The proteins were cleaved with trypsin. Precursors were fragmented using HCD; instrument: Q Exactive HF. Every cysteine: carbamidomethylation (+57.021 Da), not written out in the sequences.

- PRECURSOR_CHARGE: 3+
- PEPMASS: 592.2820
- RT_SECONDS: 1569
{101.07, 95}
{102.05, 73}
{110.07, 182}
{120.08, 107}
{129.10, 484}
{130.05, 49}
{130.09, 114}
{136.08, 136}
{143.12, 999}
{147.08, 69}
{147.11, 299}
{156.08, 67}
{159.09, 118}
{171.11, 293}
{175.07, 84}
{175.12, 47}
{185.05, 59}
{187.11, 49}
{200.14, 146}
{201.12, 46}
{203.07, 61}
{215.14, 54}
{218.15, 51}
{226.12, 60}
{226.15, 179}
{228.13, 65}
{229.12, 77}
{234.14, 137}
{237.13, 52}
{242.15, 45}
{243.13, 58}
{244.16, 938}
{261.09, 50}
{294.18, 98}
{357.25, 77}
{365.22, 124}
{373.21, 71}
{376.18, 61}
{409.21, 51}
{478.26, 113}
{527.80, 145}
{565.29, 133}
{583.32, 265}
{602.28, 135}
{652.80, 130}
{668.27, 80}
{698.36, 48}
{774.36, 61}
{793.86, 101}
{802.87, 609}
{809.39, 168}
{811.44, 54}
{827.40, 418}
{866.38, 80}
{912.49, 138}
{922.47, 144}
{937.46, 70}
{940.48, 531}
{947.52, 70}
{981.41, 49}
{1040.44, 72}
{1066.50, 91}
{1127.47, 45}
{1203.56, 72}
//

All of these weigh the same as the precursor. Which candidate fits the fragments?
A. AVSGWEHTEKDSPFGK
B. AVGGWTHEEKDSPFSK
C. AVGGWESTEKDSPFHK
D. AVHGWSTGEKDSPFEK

B: AVGGWTHEEKDSPFSK.

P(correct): 99%
Assignments:
* 147.11 = y1
* 234.14 = y2
* 478.26 = y4
* 565.29 = y5
* 937.46 = y8
* 1066.50 = y9
* 1203.56 = y10
* 602.28 = y10^2
* 652.80 = y11^2
* 774.36 = y13^2
* 802.87 = y14^2
* 171.11 = b2
* 228.13 = b3
* 129.10 = y1-H2O
* 130.09 = y1-NH3
* 793.86 = y14-H2O^2
* 143.12 = a2
* 200.14 = a3
* 175.07 = DS-CO internal
* 185.05 = DS-H2O internal
* 203.07 = DS internal
* 102.05 = immonium E
* 110.07 = immonium H
* 120.08 = immonium F
* 159.09 = immonium W